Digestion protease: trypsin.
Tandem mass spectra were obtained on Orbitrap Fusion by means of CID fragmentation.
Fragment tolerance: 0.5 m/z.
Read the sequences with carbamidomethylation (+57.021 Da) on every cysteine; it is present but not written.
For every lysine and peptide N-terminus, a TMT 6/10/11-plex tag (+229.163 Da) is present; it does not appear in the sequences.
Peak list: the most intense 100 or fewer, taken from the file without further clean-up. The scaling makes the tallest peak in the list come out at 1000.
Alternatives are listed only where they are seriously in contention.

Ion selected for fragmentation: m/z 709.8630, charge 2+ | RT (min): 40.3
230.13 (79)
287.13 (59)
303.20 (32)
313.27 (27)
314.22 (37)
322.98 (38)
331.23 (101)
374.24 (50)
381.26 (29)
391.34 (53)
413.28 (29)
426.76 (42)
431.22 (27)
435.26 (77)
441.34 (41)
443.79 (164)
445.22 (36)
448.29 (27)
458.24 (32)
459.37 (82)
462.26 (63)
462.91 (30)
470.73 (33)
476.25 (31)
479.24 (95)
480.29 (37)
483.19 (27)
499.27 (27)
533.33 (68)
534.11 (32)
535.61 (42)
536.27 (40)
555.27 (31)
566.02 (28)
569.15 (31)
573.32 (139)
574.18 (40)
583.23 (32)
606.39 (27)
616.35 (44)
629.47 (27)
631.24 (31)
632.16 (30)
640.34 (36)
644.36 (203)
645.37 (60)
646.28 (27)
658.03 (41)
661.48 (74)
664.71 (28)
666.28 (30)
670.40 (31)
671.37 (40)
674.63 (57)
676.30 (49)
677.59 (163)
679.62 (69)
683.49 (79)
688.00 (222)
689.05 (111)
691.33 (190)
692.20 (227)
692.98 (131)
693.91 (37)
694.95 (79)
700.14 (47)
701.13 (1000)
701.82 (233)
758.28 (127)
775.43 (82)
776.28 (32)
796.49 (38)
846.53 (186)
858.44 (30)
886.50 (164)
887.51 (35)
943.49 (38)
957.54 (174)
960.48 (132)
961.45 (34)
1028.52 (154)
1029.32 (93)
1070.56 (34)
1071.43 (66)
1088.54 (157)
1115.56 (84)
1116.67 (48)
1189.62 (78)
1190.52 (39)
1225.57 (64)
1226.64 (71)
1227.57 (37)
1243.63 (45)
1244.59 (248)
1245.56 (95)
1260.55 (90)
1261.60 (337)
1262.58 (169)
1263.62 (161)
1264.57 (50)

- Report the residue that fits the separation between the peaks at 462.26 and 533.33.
  The gap comes to 71.07. The residue that fits is alanine (A), residue mass 71.04.

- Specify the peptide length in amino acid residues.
  Its length is 11 residues.

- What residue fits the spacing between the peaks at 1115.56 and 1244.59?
  Observed difference: 129.03. Matching residue: glutamate (E). Residue mass: 129.04.

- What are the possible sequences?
  1. TQNANQAASER - 99%

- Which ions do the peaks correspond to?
  287.13 = y2-NH3, 303.20 = a1, 331.23 = b1, 374.24 = y3-NH3, 391.34 = y3, 431.22 = a2, 441.34 = b2-H2O, 445.22 = y4-NH3, 459.37 = b2, 462.26 = y4, 533.33 = y5, 555.27 = b3-H2O, 573.32 = b3, 574.18 = b3 isotope, 616.35 = a4, 644.36 = b4, 645.37 = b4 isotope, 701.13 = parent-H2O^2+, 701.82 = parent-NH3^2+, 758.28 = b5 or y7-NH3, 775.43 = y7, 776.28 = y7 isotope, 846.53 = y8, 858.44 = a6, 886.50 = b6, 887.51 = b6 isotope, 943.49 = y9-NH3, 957.54 = b7, 960.48 = y9, 961.45 = y9 isotope, 1028.52 = b8, 1070.56 = y10-H2O, 1088.54 = y10, 1115.56 = b9, 1116.67 = b9 isotope, 1226.64 = b10-H2O, 1244.59 = b10, 1245.56 = b10 isotope

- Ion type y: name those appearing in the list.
  y3, y4, y5, y7, y8, y9 and y10.

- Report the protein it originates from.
  Nuclear receptor-interacting protein 1 (NRIP1, P48552), residues 287 to 297.

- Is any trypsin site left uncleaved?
  No missed cleavages.